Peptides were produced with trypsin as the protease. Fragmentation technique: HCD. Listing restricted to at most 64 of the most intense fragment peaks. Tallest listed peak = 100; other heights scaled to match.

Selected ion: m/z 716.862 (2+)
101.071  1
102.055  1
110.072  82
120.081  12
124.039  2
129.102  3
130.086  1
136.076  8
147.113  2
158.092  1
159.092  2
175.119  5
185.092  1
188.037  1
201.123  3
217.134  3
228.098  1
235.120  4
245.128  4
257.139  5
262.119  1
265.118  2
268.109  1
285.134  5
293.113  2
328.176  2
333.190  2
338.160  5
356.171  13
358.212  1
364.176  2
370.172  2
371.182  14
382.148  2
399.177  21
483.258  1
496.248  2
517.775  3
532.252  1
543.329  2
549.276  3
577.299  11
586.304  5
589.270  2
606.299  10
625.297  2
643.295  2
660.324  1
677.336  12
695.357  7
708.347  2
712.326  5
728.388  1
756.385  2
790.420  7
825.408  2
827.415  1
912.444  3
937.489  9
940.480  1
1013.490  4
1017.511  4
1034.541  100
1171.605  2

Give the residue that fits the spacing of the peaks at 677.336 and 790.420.
Difference 113.084, in line with leucine or isoleucine (L/I) (residue mass 113.084).

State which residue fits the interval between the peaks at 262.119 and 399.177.
The interval measures 137.058 and matches histidine (H), residue mass 137.059.

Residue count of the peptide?
Number of residues: 12.

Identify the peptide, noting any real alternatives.
1) [Carbamyl]-AFHPFIAGPYNR - confident

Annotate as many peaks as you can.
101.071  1 unassigned
102.055  1 unassigned
110.072  82 immonium H
120.081  12 immonium F
124.039  2 unassigned
129.102  3 unassigned
130.086  1 unassigned
136.076  8 immonium Y
147.113  2 unassigned
158.092  1 y1-NH3
159.092  2 unassigned
175.119  5 y1
185.092  1 unassigned
188.037  1 unassigned
201.123  3 unassigned
217.134  3 int. PF-CO
228.098  1 unassigned
235.120  4 int. HP
245.128  4 int. PF
257.139  5 int. FH-CO
262.119  1 b2
265.118  2 unassigned
268.109  1 unassigned
285.134  5 int. FH
293.113  2 unassigned
328.176  2 unassigned
333.190  2 unassigned
338.160  5 unassigned
356.171  13 unassigned
358.212  1 int. PFI
364.176  2 unassigned
370.172  2 unassigned
371.182  14 a3
382.148  2 unassigned
399.177  21 b3
483.258  1 unassigned
496.248  2 unassigned
517.775  3 y9^2+
532.252  1 y4-NH3
543.329  2 unassigned
549.276  3 y4
577.299  11 unassigned
586.304  5 y10^2+
589.270  2 y5-NH3
606.299  10 y5
625.297  2 unassigned
643.295  2 b5
660.324  1 unassigned
677.336  12 y6
695.357  7 unassigned
708.347  2 precursor-NH3^2+
712.326  5 unassigned
728.388  1 a6
756.385  2 b6
790.420  7 y7
825.408  2 unassigned
827.415  1 b7
912.444  3 unassigned
937.489  9 y8
940.480  1 unassigned
1013.490  4 unassigned
1017.511  4 y9-NH3
1034.541  100 y9
1171.605  2 y10
Apparently also in the isolation window: YESSALPSGQLTSLSEYASR (3+, m/z 716.02): 293.11 (b2) | 333.19 (y3) | 496.25 (y4) | 625.30 (y5) | 712.33 (y6) | 825.41 (y7) | 912.44 (y8) | 1013.49 (y9)